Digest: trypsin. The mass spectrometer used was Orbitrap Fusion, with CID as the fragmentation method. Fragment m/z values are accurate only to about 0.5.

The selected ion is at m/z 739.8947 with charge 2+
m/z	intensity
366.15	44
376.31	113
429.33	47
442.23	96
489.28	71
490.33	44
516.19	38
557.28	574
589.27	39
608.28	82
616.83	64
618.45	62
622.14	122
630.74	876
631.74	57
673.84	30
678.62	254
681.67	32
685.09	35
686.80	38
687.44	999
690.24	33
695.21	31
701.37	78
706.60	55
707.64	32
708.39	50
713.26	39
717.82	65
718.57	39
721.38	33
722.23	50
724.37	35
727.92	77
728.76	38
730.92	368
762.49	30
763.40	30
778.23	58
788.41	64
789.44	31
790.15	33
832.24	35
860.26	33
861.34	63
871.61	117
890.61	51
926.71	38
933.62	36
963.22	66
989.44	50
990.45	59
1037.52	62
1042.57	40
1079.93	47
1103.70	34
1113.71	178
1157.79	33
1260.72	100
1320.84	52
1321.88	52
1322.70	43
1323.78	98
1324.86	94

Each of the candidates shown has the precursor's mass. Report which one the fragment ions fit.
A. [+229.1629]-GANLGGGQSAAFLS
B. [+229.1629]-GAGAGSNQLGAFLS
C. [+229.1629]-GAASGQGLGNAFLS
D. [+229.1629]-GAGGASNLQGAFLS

It's C: [+229.1629]-GAASGQGLGNAFLS.

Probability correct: 0.99
Labelled peaks: 366.15 y3, 429.33 b3, 516.19 b4, 608.28 y6, 701.37 b6, 721.38 y7, 730.92 parent-H2O^2, 871.61 b8, 1042.57 b10, 1103.70 y12-H2O, 1113.71 b11, 1260.72 b12